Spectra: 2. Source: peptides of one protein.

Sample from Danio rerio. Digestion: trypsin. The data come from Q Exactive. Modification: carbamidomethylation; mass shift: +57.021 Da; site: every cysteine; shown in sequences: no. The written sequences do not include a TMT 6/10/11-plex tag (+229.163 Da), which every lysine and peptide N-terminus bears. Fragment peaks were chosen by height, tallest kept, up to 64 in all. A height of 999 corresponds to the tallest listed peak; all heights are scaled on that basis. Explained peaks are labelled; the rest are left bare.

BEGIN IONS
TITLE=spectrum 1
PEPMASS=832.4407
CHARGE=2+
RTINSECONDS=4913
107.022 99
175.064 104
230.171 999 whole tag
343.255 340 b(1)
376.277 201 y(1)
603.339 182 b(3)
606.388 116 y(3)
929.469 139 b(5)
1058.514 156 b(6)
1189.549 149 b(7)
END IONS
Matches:
1. LMEYYEMVK (confidence 99%)

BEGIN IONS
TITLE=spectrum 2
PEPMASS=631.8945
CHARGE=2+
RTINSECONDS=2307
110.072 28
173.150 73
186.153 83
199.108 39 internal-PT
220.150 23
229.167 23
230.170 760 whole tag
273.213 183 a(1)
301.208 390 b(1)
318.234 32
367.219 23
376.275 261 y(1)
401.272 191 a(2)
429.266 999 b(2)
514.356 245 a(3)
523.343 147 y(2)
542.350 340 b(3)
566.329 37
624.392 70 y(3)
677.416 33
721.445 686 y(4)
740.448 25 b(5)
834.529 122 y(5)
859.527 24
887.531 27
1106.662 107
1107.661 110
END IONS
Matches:
1. AQLPTFK (confidence 99%)

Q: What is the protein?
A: Glutathione S-transferase rho (gstr, Q1L907).

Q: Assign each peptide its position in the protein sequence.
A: AQLPTFK (55-61), LMEYYEMVK (192-200).

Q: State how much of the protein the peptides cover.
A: 16 out of 226 residues (7%).